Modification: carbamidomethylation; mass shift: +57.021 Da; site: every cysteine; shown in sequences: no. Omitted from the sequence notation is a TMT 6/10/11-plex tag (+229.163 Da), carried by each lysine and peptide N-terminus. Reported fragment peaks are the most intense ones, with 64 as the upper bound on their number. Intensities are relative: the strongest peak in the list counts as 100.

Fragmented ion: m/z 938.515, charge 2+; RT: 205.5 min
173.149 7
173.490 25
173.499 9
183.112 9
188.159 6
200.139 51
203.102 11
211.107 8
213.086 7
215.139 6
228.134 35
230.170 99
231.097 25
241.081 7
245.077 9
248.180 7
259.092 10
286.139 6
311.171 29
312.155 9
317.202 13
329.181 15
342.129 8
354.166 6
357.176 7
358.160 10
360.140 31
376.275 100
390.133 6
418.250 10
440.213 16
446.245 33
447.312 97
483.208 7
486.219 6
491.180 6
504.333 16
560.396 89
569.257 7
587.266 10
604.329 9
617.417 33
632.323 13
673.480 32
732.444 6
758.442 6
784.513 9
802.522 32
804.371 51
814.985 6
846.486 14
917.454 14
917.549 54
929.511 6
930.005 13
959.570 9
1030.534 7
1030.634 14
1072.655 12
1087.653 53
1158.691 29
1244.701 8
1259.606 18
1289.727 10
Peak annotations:
230.17: tag ion
286.14: GDL internal
317.20: b1
357.18: DLQ internal
376.28: y1
418.25: a2
446.25: b2
504.33: y2
604.33: a3
617.42: y3
632.32: b3
732.44: y4
804.37: b5
846.49: y5
917.45: b6
929.51: precursor-H2O^2
930.01: precursor-NH3^2
959.57: y6
1030.53: b7
1072.66: y7
1244.70: y9
1259.61: b9
Leading candidate: SEWGDLLNDLQK (99%)
Mods: only the fixed ones; Chemical formula: C78[13C]8H136N18[15N]2O26; Calculated mass: 1875.0144 Da; Bond coverage: 10 of 11; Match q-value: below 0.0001; Order not shown by the fragments: G4-D5

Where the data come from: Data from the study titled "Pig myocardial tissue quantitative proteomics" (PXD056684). The sample was taken from Sus scrofa domesticus. Conditions of this sample: strain: Large White; material: myocardial tissue. Proteolysis was carried out with trypsin. Measured on Orbitrap Fusion (HCD).